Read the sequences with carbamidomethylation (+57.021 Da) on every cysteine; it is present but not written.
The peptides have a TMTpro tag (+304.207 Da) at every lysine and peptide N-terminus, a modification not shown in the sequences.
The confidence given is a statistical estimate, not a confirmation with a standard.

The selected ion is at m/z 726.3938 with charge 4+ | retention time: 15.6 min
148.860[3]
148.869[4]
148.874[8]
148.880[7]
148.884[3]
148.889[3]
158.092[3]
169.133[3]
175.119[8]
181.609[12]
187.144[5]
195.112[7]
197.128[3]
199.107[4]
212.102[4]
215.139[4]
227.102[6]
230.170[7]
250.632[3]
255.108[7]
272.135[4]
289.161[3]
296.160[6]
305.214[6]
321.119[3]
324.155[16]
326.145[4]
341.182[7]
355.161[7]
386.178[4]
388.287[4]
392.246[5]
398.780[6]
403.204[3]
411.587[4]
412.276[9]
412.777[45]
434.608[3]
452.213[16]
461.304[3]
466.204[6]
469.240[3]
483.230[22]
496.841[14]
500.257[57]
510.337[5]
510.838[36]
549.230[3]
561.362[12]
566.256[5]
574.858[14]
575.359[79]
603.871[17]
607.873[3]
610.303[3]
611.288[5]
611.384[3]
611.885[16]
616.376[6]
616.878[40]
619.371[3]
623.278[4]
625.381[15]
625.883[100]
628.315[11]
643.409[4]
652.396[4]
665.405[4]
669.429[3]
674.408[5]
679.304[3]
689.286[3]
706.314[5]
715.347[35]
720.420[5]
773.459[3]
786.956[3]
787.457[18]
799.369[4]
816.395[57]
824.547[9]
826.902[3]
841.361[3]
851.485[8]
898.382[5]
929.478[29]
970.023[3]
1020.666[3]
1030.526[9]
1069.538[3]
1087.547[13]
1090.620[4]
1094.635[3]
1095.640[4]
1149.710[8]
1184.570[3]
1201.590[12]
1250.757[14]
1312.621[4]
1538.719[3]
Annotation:
y1-NH3: 158.092
int(PV-CO): 169.133
y1: 175.119
int(TL-CO): 187.144
int(PP): 195.112
int(PV): 197.128
int(TP): 199.107
int(PN): 212.102
int(TL): 215.139
int(PE): 227.102
y4^2+: 250.632
y2-NH3: 272.135
y2: 289.161
int(TPP): 296.160
whole tag: 305.214
int(PPE): 324.155
int(PNN): 326.145
int(PEQ): 355.161
y3-NH3: 386.178
b1: 392.246
y3: 403.204
b2^2+: 412.777
int(PPEQ): 452.213
b3^2+: 461.304
y4-NH3: 483.230
y4: 500.257
b4^2+: 510.838
int(PPEQN): 566.256
b5^2+: 575.359
y5-NH3: 611.288
b6-H2O^2+: 616.878
int(PPEQNG): 623.278
b6^2+: 625.883
y5: 628.315
b7-H2O^2+: 665.405
b7^2+: 674.408
y6: 715.347
b9^2+: 787.457
y7-NH3: 799.369
y7: 816.395
b2: 824.547
y15^2+: 826.902
b10^2+: 851.485
y8: 929.478
b4: 1020.666
y9: 1030.526
y10-H2O: 1069.538
y10: 1087.547
b5: 1149.710
y11-NH3: 1184.570
y11: 1201.590
b6: 1250.757
y12-NH3: 1312.621
y14-NH3: 1538.719
ID: SKPVETPPEQNGTLTSQPNNR - 99%
Intensity explained: 74%; Bonds covered: 19 of 20; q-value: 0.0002; Protein: Synaptosomal-associated protein 29 (SNAP29, O95721); Protein positions: 125-145; Species: Homo sapiens; Measured neutral mass: 2901.546 Da; Residues the ladder does not order: P8-E9

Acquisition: Sample origin: Homo sapiens. Sample conditions: material: Merkel cell carcinoma cells. Protein digestion was performed with trypsin. The spectra come from Orbitrap Eclipse, and fragmentation was by HCD.